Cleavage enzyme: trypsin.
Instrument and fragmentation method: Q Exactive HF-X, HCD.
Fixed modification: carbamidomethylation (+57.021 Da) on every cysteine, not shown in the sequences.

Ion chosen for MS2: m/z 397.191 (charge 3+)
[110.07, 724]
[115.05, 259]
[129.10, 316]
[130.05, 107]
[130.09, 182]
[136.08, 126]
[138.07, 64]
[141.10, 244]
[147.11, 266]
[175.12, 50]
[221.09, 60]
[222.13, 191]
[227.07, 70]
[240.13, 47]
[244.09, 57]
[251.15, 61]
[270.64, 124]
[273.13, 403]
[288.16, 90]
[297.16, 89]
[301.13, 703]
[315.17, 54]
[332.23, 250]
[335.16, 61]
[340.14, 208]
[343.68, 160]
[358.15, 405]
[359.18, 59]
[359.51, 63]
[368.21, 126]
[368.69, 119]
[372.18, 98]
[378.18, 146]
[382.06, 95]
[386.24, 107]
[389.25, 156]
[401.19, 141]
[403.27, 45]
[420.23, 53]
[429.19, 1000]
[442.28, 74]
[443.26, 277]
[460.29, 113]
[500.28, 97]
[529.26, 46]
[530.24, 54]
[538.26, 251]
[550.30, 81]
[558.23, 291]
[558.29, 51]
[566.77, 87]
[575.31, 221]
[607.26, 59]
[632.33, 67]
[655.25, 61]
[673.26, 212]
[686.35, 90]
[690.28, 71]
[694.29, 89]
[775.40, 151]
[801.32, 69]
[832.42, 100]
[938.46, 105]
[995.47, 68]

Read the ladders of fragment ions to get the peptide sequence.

The precursor has m/z 397.191 and charge 3+, which gives a neutral mass of 1188.551 Da.

Starting from water plus a proton (19.018), the y series reads from the C-terminus:
y1 147.11: +128.09 = K
y 389.25: +242.14 = maybe E + L/I, or K + N; order not shown
y 632.33: +243.08 = maybe D + Q, or E + N; order not shown
y 832.42: +200.09 = maybe A + E; order not shown
Taking the last y ion from MH+ leaves 357.14 = a gap, left open

Series: b; read from: N-terminus; start: a proton (1.007):
b2 301.13: +300.12 = maybe H + Y, or N + W; order not shown
b3 358.15: +57.02 = G
b4 429.19: +71.04 = A
b5 558.23: +129.04 = E
b6 673.26: +115.03 = D
b7 801.32: +128.06 = Q
From the final b ion to the full peptide (MH+, water subtracted): 370.23 = a gap, left open

Sequence with mass gaps: (300.12 Da)GAEDQ(242.14 Da)K.

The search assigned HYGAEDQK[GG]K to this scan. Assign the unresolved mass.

HY accounts for the 300.12 gap (calc. 300.122).
K[GG] accounts for the 242.14 gap (calc. 242.138).
Total: 1188.552 Da calculated, 1188.551 Da from the precursor.

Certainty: almost certain, 99%
Assignments: 110.07 = H immonium; 129.10 = y1-H2O+; 130.09 = y1-NH3+; 136.08 = Y immonium; 147.11 = y1+; 221.09 = internal-YG; 244.09 = internal-DQ; 273.13 = a2+; 301.13 = b2+; 340.14 = b3-H2O+; 358.15 = b3+; 389.25 = y2+; 401.19 = a4+; 429.19 = b4+; 500.28 = y3-NH3+; 530.24 = a5+; 558.23 = b5+; 632.33 = y4+; 655.25 = b6-H2O+; 673.26 = b6+; 801.32 = b7+; 832.42 = y6+